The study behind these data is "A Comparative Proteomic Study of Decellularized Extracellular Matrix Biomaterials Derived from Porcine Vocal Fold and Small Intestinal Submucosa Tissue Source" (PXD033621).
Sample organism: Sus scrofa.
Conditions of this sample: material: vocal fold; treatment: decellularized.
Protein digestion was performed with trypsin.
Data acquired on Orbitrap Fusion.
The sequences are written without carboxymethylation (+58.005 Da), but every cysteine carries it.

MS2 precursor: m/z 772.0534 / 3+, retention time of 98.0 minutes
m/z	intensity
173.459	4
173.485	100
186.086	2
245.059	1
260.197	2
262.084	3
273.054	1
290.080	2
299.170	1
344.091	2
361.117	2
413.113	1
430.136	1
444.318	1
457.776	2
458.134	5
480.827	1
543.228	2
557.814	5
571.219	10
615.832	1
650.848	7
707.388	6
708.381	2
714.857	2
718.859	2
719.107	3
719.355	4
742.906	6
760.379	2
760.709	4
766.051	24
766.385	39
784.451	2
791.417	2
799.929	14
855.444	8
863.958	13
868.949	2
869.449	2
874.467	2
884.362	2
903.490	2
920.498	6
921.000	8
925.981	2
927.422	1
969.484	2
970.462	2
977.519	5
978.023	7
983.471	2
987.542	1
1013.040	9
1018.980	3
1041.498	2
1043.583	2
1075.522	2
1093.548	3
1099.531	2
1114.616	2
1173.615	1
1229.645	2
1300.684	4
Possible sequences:
#1 QCANLQNAIADAEQRGELALK | high
PTMs: only the fixed ones | Intensity explained: 58% | Cleavages seen: 15 of 20 | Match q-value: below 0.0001 | Residues whose order the peaks leave open: Q14-E17, L18-A19, L20-K21
Identified fragments: y2 = 260.197, y4 = 444.318, y8++ = 457.776, y9 = 1043.583, y10 = 1114.616, y10++ = 557.814, y11 = 1229.645, y12 = 1300.684, y12++ = 650.848, y13++ = 707.388, y14++ = 742.906, y15++ = 799.929, y16++ = 863.958, y17++ = 920.498, y18++ = 977.519, y19++ = 1013.040, y20++ = 1093.548, b2 = 290.080, b3 = 361.117, y15-NH3++ = 791.417, y16-NH3++ = 855.444, b2-NH3 = 273.054, b3-NH3 = 344.091, b4-NH3 = 458.134, b5-NH3 = 571.219, b8-NH3 = 884.362, b19-H2O++ = 1018.980, b20-H2O++ = 1075.522, a2 = 262.084, precursor-H2O+++ = 766.051, precursor-NH3+++ = 766.385, int. AN = 186.086, int. ANL = 299.170, y17++ isotope = 921.000, y18++ isotope = 978.023